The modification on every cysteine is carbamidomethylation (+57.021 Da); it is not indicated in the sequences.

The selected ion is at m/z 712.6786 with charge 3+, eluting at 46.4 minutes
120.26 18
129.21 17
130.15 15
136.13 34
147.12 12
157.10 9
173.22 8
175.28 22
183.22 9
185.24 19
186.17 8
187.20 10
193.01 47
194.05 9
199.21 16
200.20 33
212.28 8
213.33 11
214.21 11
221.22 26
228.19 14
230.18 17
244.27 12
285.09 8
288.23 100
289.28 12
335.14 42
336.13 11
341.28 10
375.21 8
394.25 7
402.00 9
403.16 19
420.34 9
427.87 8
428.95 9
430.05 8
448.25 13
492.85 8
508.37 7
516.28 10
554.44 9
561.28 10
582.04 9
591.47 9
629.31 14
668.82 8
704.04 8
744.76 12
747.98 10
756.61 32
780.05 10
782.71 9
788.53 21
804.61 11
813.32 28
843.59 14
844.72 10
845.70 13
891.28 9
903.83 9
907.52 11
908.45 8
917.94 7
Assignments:
ion	m/z
y1	175.28
y2	288.23
y3	403.16
y4	516.28
y5	629.31
y7	907.52
y14^2+	788.53
b2	221.22
b3	335.14
b4	448.25
b5	561.28
y1-18	157.10
a2	193.01
immonium Y	136.13
Possible sequences:
1. GYNIISGGTDNHMM[Oxidation]LIDLR [weak]
2. GYNIISGGTDNHM[Oxidation]MLIDLR [weak]

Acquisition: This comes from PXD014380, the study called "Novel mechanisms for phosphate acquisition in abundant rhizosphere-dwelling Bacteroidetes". Species of origin: Flavobacterium sp. 316. The study asks how rhizosphere Flavobacterium acquire phosphorus. The model strain Flavobacterium johnsoniae DSM2064 was grown in triplicate cultures in minimal medium with replete or deplete phosphate, and proteins were analysed by label-free shotgun proteomics. The sample: strain: DSM2064 (UW101); treatment: phosphate replete; dose: 1.4 mM KH2PO4; medium: Minimal A medium with glucose. The proteins underwent trypsin digestion. Instrument: Orbitrap Fusion ETD. Fragment m/z values are accurate only to about 0.5.